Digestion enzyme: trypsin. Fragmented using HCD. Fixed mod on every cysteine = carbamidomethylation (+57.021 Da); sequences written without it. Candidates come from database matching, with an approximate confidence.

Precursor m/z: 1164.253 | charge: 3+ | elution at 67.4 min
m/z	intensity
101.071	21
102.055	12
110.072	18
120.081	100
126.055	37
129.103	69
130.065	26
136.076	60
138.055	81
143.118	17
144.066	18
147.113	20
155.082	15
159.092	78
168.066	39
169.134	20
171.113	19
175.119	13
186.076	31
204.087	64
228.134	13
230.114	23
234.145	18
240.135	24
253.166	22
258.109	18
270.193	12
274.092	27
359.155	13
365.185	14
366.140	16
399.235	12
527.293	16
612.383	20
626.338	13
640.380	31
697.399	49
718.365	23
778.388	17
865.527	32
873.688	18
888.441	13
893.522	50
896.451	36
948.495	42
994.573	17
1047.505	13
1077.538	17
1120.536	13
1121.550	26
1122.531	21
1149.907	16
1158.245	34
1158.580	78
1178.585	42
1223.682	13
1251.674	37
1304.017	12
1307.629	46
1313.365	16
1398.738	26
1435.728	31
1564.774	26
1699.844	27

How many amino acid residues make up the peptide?
Residue count: 29.

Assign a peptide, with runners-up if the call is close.
LREQLGPVTQEFWDNLEKETEGLRQEMSK (confidence 99%)

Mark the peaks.
101.071  imm. Q
102.055  imm. E
120.081  imm. F
129.103  y1-H2O
143.118  internal LG-CO
147.113  y1
155.082  internal GP
159.092  imm. W
171.113  internal LG
228.134  internal NL
230.114  internal TQ
234.145  y2
253.166  b2-NH3
258.109  internal EQ
270.193  b2
359.155  internal TQE
365.185  y3
399.235  b3
527.293  b4
612.383  a5
626.338  b11^2
640.380  b5
697.399  b6
718.365  y12^2
778.388  y6
865.527  a8
893.522  b8
896.451  y15^2
948.495  y8
994.573  b9
1077.538  y9
1120.536  y18^2
1158.245  precursor-H2O^3
1158.580  precursor-NH3^3
1178.585  y10
1223.682  a11
1251.674  b11
1307.629  y11
1398.738  b12
1435.728  y12
1564.774  y13
1699.844  b14

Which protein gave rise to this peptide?
Apolipoprotein A-I (APOA1, P02647), residues 84 to 112.

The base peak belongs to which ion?
m/z 120.081 is identified as imm. F, representing the immonium ion of phenylalanine.

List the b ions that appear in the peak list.
b2, b3, b4, b5, b6, b8, b9, b11, b12 and b14.